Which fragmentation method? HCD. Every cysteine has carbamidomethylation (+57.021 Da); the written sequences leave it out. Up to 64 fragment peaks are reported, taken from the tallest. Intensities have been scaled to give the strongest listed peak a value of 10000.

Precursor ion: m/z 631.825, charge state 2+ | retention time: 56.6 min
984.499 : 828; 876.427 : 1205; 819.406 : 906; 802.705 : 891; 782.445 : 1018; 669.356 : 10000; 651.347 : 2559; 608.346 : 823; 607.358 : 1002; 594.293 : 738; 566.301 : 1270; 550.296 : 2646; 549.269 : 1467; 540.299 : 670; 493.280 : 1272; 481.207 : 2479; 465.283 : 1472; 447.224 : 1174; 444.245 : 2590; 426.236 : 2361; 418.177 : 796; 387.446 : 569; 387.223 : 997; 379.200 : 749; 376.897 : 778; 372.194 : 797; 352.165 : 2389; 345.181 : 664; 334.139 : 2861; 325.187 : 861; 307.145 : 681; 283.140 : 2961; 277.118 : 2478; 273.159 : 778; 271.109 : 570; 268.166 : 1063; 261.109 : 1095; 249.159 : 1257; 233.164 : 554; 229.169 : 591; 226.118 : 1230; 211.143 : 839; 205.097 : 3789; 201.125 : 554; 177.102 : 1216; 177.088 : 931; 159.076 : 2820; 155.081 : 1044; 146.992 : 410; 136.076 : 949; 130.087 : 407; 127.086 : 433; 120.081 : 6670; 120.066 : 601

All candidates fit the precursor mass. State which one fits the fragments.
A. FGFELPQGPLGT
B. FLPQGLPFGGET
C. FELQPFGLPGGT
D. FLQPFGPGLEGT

Option A. Count the b and y ions that match: 12 for A, 1 for B, 5 for C and 2 for D.

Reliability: very high, 99%
Peak labels: 120.066 y1, 177.088 y2, 387.223 y4, 444.245 y5, 669.356 y7, 782.445 y8, 205.097 b2, 352.165 b3, 481.207 b4, 594.293 b5, 819.406 b7, 876.427 b8, 159.076 y2-18, 426.236 y5-18, 651.347 y7-18, 177.102 a2, 566.301 a5, 127.086 GP-28 internal, 155.081 GP internal, 211.143 LP internal, 226.118 PQ internal, 268.166 GPL internal, 277.118 FE internal, 283.140 PQG internal, 325.187 GPLG internal, 334.139 GFE internal, 447.224 GFEL internal, 493.280 PQGPL internal, 550.296 PQGPLG internal, 120.081 imm(F)